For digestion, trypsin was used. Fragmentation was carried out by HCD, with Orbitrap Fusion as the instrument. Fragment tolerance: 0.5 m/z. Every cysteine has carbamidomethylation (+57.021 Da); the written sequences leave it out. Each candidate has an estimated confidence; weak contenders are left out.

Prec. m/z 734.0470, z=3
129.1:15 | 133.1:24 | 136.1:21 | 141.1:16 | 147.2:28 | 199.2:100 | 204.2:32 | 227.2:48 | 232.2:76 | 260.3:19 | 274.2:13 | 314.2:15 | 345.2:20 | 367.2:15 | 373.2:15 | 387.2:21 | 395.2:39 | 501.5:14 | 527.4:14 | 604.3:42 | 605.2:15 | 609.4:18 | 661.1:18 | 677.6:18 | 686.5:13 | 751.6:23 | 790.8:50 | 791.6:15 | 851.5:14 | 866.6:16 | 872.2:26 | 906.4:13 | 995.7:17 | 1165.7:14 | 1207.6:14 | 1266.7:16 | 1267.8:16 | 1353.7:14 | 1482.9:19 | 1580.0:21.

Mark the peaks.
147.2: y1 +K
260.3: y2 +I
501.5: y4 +QI
751.6: y6 +HL
866.6: y7 +D
995.7: y8 +E
1165.7: y10 +GL
1266.7: y11 +T
1353.7: y12 +S
677.6: y12++
1482.9: y13 +E
1580.0: y14 +P
790.8: y14++
527.4: y14+++
872.2: y15++ +Y
227.2: b2 +II
387.2: b3 +C
129.1: y1-H2O
199.2: a2
136.1: immonium Y
1267.8: y11 iso1

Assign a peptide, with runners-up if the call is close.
{"IICAYPESTGLEDHLQIIK": "99%"}

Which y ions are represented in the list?
y1, y2, y4, y6, y7, y8, y10, y11, y12, y13, y14 and y15.

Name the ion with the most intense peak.
The peak at m/z 199.2 belongs to a2, i.e. the first 2 residues (II), charge 1+, minus CO.